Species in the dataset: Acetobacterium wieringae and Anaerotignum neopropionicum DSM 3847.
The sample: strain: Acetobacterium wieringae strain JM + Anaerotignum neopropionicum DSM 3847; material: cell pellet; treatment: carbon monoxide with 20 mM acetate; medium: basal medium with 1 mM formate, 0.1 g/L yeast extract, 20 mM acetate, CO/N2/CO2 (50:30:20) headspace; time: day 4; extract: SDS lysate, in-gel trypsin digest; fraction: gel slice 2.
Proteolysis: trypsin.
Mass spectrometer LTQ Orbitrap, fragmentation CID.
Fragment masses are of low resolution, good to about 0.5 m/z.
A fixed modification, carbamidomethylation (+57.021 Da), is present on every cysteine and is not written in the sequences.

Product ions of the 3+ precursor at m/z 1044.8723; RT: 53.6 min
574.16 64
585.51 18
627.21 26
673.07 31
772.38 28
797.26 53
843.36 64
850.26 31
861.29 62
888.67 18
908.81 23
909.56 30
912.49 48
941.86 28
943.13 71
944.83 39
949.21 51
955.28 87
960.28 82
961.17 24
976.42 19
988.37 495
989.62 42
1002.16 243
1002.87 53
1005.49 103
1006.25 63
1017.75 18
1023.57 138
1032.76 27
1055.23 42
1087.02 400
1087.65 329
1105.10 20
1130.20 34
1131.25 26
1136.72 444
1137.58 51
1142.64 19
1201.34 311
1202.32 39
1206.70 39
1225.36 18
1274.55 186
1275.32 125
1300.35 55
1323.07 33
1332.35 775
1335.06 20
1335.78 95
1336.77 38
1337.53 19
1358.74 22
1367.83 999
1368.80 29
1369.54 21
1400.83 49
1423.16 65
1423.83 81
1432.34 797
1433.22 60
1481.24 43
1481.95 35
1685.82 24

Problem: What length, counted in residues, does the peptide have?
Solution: It contains 29 residues.

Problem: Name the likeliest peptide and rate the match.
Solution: GLVEADM[+15.9949]EVVADAIEAALINKDM[+15.9949]ELALEK (90%)

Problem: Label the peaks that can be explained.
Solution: 861.29 -> b8, 908.81 -> y16^2, 955.28 -> y26^3 or b19-H2O^2, 960.28 -> b9, 961.17 -> b9 M+1, 988.37 -> y27^3, 1002.16 -> y18^2, 1087.02 -> y20^2, 1136.72 -> y21^2, 1201.34 -> y22^2, 1206.70 -> y10, 1274.55 -> y23^2, 1332.35 -> y24^2, 1367.83 -> y25^2, 1432.34 -> y26^2, 1481.95 -> y27^2, 1685.82 -> y15-H2O